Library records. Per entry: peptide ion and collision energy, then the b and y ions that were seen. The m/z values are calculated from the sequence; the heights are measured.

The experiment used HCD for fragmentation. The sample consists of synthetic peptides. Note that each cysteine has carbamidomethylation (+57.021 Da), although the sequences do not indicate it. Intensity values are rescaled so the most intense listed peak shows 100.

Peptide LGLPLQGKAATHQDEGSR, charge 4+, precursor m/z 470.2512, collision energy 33
    171.113 [17] (b2)
    175.119 [20] (y1)
    319.172 [4] (y3)
    414.683 [8] (y7^2)
    448.215 [12] (y4)
    499.918 [7] (y14^3)
    500.726 [4] (y9^2)
    532.269 [100] (y15^3)
    536.244 [10] (y10^2)
    563.242 [8] (y5)
    569.964 [5] (y16^3)
    600.292 [8] (y11^2)
    628.803 [21] (y12^2)
    691.301 [11] (y6)
    692.832 [20] (y13^2)
    749.374 [14] (y14^2)
    797.900 [14] (y15^2)
    828.359 [6] (y7)
    929.407 [3] (y8)
    1071.481 [5] (y10)

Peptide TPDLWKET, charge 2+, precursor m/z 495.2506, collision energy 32
    120.066 [17] (y1)
    199.108 [17] (b2)
    249.108 [4] (y2)
    314.135 [20] (b3)
    338.687 [1] (y5^2)
    371.200 [4] (b6^2)
    377.203 [25] (y3)
    427.219 [16] (b4)
    435.721 [20] (b7^2)
    444.727 [100] (y7^2)
    563.282 [22] (y4)
    613.298 [7] (b5)
    676.366 [14] (y5)
    741.393 [4] (b6)
    791.393 [30] (y6)
    870.436 [6] (b7)
    888.446 [10] (y7)

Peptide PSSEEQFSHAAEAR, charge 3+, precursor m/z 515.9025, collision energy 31
    175.119 [24] (y1)
    185.092 [17] (b2)
    246.156 [31] (y2)
    272.124 [3] (b3)
    327.670 [13] (y6^2)
    371.186 [5] (y7^2)
    375.199 [4] (y3)
    444.720 [5] (y8^2)
    446.236 [22] (y4)
    508.749 [6] (y9^2)
    517.273 [40] (y5)
    573.270 [25] (y10^2)
    637.792 [11] (y11^2)
    654.332 [36] (y6)
    681.308 [57] (y12^2)
    724.824 [100] (y13^2)
    741.364 [40] (y7)
    888.432 [22] (y8)
    1016.491 [12] (y9)